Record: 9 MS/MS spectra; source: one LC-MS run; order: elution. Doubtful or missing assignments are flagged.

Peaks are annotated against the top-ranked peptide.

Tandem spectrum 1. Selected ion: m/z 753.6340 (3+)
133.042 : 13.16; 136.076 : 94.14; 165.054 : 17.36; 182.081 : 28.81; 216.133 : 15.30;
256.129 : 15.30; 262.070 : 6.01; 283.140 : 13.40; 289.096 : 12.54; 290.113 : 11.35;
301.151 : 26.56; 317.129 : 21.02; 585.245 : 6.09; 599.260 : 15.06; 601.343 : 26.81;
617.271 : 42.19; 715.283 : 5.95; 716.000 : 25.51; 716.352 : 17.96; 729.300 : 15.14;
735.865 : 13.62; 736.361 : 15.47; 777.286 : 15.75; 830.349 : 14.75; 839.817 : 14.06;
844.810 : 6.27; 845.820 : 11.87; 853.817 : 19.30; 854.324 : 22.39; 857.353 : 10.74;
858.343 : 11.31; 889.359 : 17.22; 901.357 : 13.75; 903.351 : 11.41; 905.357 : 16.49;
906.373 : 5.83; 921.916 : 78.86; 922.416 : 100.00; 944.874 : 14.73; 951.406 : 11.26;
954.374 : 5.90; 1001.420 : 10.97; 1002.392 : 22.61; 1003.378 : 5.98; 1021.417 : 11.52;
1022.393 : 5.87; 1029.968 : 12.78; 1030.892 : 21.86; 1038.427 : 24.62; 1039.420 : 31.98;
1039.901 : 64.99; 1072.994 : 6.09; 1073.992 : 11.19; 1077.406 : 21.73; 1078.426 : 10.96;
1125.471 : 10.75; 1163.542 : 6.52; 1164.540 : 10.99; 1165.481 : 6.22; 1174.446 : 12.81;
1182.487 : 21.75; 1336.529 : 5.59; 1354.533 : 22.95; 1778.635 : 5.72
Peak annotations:
133.042,imm. C(cam)
136.076,imm. Y
182.081,y_1
283.140,b_2-H2O
301.151,b_2
317.129,int. C(+57.02)GV
599.260,b_5-H2O
617.271,b_5
844.810,b_15-H2O 2+
853.817,b_15 2+
854.324,b_15 2+ M+1
903.351,b_16 2+
905.357,b_7
944.874,b_17-H2O 2+
951.406,y_8
1021.417,y_9-NH3
1030.892,b_19-NH3 2+
1038.427,y_9
1039.420,b_19 2+
1077.406,b_9
1125.471,y_10
1182.487,y_11
1336.529,y_13-H2O
1354.533,y_13
Best match: (+57.02)-DKC(+57.02)GVC(+57.02)QGDGSSC(+57.02)THVTGNY
Assignment confidence: likely, 65%
Competing matches: DK(+57.02)C(+57.02)GVC(+57.02)QGDGSSC(+57.02)THVTGNY [long shot, 5%]
Same sequence; the site is what is uncertain.
Observed mass: 2257.880 Da

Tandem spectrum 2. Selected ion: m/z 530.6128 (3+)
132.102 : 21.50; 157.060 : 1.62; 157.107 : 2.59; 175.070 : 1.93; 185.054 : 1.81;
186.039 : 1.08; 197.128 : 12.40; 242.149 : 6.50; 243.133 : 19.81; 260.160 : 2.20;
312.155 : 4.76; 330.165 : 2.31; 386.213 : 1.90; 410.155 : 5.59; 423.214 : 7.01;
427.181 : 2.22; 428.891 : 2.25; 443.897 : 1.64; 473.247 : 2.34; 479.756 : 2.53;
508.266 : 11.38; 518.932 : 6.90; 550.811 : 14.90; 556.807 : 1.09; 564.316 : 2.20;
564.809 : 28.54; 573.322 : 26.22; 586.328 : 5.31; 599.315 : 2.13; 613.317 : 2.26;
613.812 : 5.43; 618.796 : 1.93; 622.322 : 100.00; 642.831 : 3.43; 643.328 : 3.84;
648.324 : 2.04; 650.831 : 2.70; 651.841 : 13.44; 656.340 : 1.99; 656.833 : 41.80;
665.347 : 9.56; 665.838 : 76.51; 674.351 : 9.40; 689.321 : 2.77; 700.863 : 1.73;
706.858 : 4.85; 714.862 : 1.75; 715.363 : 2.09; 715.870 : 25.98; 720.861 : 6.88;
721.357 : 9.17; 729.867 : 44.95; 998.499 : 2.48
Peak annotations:
132.102,y_1
157.060,int. SS-H2O
175.070,int. SS
242.149,y_2-H2O
243.133,y_2-NH3
260.160,y_2
330.165,y_3-NH3
386.213,b_3
423.214,b_7 2+
473.247,b_4
479.756,b_8 2+
508.266,b_9 2+
564.809,b_10 2+
613.317,b_11-H2O 2+
613.812,b_11-NH3 2+
622.322,b_11 2+
656.833,b_12-H2O 2+
665.838,b_12 2+
689.321,b_6
720.861,b_13-H2O 2+
721.357,b_13-NH3 2+
729.867,b_13 2+
998.499,b_9-NH3
Best match: RQTSSERLGLN(+0.98)SQL
Assignment confidence: near certain, 99%
PTMs: deamidation on N11
Intensity explained: 69%
Observed mass: 1588.817 Da
Residues whose order the peaks leave open: R1-T3, S5-E6

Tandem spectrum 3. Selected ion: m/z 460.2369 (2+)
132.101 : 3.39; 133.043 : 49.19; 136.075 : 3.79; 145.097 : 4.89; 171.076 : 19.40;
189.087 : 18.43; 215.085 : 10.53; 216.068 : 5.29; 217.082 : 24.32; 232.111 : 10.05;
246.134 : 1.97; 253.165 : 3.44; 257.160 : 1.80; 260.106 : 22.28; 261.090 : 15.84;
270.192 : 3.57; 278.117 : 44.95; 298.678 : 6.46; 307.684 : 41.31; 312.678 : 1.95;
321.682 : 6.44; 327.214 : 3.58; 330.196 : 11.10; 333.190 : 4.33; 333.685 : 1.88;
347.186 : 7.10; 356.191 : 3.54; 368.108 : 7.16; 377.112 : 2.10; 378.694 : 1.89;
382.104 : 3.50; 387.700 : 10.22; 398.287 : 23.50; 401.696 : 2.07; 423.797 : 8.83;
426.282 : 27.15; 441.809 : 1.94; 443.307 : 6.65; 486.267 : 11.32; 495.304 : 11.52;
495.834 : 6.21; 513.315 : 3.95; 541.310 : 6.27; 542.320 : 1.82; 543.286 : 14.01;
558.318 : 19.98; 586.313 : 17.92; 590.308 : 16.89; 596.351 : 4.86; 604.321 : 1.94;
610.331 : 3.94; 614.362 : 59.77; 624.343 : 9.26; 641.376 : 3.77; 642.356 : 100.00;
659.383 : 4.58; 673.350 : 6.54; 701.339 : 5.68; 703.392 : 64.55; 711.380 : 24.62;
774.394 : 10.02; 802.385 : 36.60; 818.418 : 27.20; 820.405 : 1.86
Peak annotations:
133.043,imm. C(cam)
189.087,a_2
217.082,b_2
260.106,y_2-H2O
270.192,int. LR
278.117,y_2
312.678,b_6-H2O 2+
321.682,b_6 2+
327.214,int. LRG
401.696,b_7 2+
426.282,int. LRGV
486.267,b_4
543.286,b_5
590.308,y_5
614.362,a_6
624.343,b_6-H2O
642.356,b_6
703.392,y_6
774.394,a_7
802.385,b_7
818.418,y_7
Best match: TDLRGVC(+57.02)V
Assignment confidence: near certain, 99%
PTMs: carbamidomethylation on C7
Intensity explained: 61%
Observed mass: 918.459 Da
Residues whose order the peaks leave open: none

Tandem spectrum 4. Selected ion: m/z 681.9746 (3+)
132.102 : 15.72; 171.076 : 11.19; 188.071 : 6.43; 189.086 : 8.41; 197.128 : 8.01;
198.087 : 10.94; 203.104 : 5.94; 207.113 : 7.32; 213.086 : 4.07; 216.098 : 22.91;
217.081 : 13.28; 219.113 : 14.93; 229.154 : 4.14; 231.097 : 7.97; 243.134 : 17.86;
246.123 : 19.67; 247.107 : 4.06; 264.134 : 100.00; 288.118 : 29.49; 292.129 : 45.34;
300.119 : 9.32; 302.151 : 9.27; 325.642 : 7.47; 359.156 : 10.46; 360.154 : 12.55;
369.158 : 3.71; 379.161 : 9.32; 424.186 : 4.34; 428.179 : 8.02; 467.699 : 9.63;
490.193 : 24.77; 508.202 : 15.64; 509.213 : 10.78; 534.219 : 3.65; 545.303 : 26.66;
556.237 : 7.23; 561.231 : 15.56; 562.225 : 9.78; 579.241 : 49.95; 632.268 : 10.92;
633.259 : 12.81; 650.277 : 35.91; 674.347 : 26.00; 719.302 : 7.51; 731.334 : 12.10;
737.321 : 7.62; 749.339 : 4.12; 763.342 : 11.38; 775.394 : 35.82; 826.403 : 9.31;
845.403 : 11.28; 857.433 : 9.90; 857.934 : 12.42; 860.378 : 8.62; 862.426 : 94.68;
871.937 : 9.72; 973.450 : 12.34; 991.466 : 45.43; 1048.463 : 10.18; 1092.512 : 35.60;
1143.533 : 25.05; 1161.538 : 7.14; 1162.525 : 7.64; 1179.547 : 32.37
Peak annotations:
132.102,y_1
171.076,int. ST-H2O
189.086,int. ST
198.087,int. SQ-H2O
203.104,int. TE-CO
213.086,int. TE-H2O
216.098,int. SQ
217.081,int. SE
231.097,int. TE
243.134,y_2-H2O
264.134,a_2
288.118,int. SEA
292.129,b_2
359.156,int. SEAA
379.161,b_3
490.193,b_4-H2O
508.202,b_4
545.303,y_4
561.231,b_5-H2O
579.241,b_5
632.268,b_6-H2O
650.277,b_6
674.347,y_5
719.302,b_7-H2O
775.394,y_6
845.403,y_7-NH3
862.426,y_7
973.450,y_8-H2O
991.466,y_8
1092.512,y_9
1161.538,y_10-H2O
1162.525,y_10-NH3
1179.547,y_10
Best match: (+57.02)-SFSEAASQSTESTERQEL
Assignment confidence: likely, 70%
Observed mass: 2042.902 Da

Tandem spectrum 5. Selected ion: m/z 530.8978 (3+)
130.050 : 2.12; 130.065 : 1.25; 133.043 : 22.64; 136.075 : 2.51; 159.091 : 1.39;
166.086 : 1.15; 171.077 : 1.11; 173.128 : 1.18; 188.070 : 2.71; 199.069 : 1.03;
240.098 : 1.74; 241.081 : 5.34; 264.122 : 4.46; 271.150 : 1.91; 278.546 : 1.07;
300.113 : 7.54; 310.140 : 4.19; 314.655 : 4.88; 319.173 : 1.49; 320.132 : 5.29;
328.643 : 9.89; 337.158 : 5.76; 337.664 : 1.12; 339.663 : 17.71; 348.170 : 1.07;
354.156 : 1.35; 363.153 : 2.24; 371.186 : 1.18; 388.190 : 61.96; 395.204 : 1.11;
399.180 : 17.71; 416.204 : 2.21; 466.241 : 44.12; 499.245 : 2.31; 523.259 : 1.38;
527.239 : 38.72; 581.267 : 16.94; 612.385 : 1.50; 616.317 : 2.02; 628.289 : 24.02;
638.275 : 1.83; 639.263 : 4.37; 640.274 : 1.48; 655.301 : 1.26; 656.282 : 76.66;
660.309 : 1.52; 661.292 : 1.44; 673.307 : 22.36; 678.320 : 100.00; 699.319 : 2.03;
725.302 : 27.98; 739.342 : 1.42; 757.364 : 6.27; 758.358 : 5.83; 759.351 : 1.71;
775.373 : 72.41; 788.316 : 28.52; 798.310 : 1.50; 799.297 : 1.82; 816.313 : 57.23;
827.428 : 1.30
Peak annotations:
133.043,imm. C(cam)
166.086,y_1
264.122,b_4 2+
300.113,b_2
310.140,int. PPD
320.132,b_5-NH3 2+
328.643,b_5 2+
339.663,y_6 2+
371.186,a_3
388.190,y_7 2+
399.180,b_3
466.241,y_4
499.245,a_4
523.259,int. PPDGR
527.239,b_4
581.267,y_5
628.289,a_5
638.275,b_5-H2O
656.282,b_5
660.309,y_6-H2O
661.292,y_6-NH3
678.320,y_6
757.364,y_7-H2O
775.373,y_7
788.316,a_6
816.313,b_6
Best match: C(+39.99)RVQEC(+57.02)PPDGRSF
Assignment confidence: likely, 75%
Observed mass: 1589.672 Da

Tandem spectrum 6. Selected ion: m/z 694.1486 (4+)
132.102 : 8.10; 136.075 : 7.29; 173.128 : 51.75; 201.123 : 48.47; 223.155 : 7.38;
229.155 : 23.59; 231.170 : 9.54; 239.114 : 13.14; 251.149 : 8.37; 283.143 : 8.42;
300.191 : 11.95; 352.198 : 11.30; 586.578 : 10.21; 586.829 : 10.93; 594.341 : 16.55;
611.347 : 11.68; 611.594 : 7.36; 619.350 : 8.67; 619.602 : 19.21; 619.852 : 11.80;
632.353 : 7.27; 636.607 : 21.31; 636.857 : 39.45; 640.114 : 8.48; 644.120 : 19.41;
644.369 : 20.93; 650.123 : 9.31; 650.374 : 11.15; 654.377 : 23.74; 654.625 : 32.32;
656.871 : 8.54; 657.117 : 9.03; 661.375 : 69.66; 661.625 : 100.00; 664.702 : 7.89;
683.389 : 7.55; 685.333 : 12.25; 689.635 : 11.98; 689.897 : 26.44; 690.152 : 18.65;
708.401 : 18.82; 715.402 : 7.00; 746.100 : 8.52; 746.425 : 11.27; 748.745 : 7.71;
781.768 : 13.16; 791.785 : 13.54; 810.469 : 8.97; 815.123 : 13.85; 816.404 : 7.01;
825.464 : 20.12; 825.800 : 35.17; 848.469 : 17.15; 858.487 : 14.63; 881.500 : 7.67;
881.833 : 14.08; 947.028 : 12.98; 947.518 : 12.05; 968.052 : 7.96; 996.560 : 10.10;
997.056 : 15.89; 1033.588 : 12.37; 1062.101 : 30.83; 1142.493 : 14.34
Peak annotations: nothing assigned
Best match: unassigned
Observed mass: 2772.565 Da

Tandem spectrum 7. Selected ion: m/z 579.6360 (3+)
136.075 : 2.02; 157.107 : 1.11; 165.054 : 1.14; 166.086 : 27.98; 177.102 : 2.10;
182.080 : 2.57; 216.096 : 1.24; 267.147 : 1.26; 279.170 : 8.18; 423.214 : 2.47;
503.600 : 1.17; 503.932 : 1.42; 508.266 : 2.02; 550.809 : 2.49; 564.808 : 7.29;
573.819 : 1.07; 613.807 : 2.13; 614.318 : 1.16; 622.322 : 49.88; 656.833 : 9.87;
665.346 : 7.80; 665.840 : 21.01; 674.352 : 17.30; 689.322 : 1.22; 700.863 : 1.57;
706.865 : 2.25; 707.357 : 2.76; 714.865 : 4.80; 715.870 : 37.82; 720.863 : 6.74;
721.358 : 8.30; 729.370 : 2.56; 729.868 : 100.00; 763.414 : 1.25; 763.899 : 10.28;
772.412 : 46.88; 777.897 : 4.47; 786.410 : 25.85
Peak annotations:
166.086,y_1
216.096,int. SQ
279.170,y_2
423.214,b_7 2+
508.266,b_9 2+
564.808,b_10 2+
613.807,b_11-NH3 2+
622.322,b_11 2+
656.833,b_12-H2O 2+
665.840,b_12 2+
689.322,b_6
720.863,b_13-H2O 2+
721.358,b_13-NH3 2+
729.868,b_13 2+
777.897,b_14-NH3 2+
786.410,b_14 2+
Best match: RQTSSERLGLN(+0.98)SQLF
Assignment confidence: near certain, 98%
PTMs: deamidation on N11
Intensity explained: 65%
Observed mass: 1735.886 Da
Residues whose order the peaks leave open: R1-E6, L8-G9

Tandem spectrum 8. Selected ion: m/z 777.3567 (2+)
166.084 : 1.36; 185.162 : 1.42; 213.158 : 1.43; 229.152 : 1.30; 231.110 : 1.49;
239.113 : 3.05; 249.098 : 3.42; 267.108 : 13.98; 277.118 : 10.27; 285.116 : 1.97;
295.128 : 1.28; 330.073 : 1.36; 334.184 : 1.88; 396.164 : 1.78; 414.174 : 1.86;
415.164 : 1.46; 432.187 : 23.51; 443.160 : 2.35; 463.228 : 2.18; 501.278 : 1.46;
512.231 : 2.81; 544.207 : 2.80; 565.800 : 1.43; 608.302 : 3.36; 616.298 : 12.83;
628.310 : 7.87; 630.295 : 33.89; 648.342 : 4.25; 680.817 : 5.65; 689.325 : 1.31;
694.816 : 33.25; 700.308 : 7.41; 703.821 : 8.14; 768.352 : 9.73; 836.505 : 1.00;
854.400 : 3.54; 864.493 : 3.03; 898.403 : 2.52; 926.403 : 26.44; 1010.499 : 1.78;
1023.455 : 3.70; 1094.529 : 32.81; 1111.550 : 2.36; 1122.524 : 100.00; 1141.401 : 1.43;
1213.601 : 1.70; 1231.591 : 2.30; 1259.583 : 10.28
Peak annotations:
166.084,y_1
239.113,int. HE-CO
249.098,int. HE-H2O
267.108,int. HE
277.118,y_2-H2O
295.128,y_2
330.073,b_3
414.174,y_3-H2O
415.164,a_4
432.187,y_3
443.160,b_4
463.228,int. EPVH
512.231,b_9 2+
544.207,b_5
628.310,y_5
630.295,b_11 2+
648.342,y_11 2+
689.325,int. PEPVHE
694.816,b_12 2+
700.308,b_6
768.352,parent-H2O 2+
854.400,y_7
898.403,a_8
926.403,b_8
1010.499,y_8
1023.455,b_9
1094.529,y_9-NH3
1111.550,y_9
1122.524,b_10
1231.591,a_11
1259.583,b_11
Best match: C(+39.99)DALTRPEPVHEF
Assignment confidence: likely, 75%
Observed mass: 1552.699 Da

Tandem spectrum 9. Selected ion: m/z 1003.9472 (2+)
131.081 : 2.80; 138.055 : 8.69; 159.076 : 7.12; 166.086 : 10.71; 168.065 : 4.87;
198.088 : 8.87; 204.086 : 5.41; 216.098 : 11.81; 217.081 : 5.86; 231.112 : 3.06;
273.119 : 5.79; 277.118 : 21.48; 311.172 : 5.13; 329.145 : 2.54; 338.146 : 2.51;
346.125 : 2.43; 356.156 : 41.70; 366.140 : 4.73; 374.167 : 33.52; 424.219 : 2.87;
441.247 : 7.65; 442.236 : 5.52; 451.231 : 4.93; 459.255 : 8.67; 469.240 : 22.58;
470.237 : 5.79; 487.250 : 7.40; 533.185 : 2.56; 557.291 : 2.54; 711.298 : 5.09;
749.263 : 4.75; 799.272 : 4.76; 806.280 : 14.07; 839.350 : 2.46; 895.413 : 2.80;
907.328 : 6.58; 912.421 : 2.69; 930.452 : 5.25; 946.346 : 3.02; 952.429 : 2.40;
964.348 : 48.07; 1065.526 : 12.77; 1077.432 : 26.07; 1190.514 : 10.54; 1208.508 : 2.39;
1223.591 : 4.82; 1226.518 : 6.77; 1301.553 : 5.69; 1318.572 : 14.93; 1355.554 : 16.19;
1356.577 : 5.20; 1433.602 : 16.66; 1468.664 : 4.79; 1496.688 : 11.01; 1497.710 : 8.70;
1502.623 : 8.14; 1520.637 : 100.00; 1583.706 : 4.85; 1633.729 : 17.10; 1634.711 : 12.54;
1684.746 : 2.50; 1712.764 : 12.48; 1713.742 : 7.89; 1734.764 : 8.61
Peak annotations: nothing assigned
Best match: no confident match
Observed mass: 2005.880 Da

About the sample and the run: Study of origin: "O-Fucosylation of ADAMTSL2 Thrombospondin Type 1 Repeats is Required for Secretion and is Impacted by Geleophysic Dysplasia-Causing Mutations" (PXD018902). Taxon: Mus musculus. Sample conditions: strain: HEK293T (expression host); material: purified recombinant ADAMTSL2-Myc-6xHis protein. Proteins were subjected to digestion with chymotrypsin. MS instrument: Q Exactive | fragmentation: HCD.